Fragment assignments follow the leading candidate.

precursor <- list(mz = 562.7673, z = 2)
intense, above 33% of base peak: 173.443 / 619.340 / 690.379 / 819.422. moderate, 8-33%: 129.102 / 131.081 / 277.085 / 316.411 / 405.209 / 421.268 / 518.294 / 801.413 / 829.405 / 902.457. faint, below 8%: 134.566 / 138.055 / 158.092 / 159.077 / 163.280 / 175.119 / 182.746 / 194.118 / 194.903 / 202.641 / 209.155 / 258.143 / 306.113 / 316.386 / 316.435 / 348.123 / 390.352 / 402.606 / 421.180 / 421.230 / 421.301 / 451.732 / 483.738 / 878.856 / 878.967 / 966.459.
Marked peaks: y1 at 175.119, y3 at 405.209, y4 at 518.294, y5 at 619.340, y6 at 690.379, y7 at 819.422, y8 at 966.459, y8²⁺ at 483.738, b2 at 159.077, b3 at 306.113, y1-NH3 at 158.092, y7-H2O at 801.413, y8-CH4SO at 902.457, y8-CH4SO²⁺ at 451.732, a2 at 131.081, internal M[Oxidation]E at 277.085, internal AM[Oxidation]E at 348.123
Putative peptide: SAM[Oxidation]EATITER, 99%
Modified residues: oxidation on M3
Chemical formula: C44H77N13O19S
Calculated mass: 1123.5179 Da
Error: +1.9 ppm
Share of listed intensity explained: 71%
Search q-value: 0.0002
Source protein: ER membrane protein complex subunit 1 (EMC1, Q8N766)
Residues: 845-854
Neutral mass: 1123.520 Da

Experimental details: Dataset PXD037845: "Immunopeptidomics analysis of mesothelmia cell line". Taxonomy: Homo sapiens. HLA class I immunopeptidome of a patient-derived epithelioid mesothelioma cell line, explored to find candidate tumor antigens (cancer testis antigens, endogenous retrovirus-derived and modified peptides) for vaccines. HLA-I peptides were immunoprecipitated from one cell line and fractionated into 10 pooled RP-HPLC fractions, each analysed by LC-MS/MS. These peptides were analyzed without prior protease digestion. Recorded on Orbitrap Fusion.